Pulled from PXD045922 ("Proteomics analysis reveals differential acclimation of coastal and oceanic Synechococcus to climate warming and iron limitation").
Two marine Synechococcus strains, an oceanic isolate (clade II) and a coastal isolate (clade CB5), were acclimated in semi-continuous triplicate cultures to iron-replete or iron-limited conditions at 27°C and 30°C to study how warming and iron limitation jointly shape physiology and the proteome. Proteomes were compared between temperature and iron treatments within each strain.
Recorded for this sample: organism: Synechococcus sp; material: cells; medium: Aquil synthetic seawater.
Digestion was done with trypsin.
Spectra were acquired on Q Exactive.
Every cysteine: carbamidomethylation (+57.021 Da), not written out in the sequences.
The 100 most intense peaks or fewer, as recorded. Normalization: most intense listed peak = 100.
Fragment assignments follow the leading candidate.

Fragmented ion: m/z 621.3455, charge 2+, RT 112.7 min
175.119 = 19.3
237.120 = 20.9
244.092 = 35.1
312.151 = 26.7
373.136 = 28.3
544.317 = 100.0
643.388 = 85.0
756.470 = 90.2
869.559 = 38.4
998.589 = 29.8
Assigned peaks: y_1 175.119; y_5 544.317; y_6 643.388; y_7 756.470; y_8 869.559; y_9 998.589; b_2 244.092; b_3 373.136
Call: DQELLVGQLAR
Confidence: 99%
Monoisotopic mass: 1240.6776 Da | Precursor error: -0.9 ppm | Share of listed intensity explained: 90% | Bond coverage: 6 of 10 | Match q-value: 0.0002 | Observed mass: 1240.676 Da | Order taken from the database: D1-Q2, G7-A10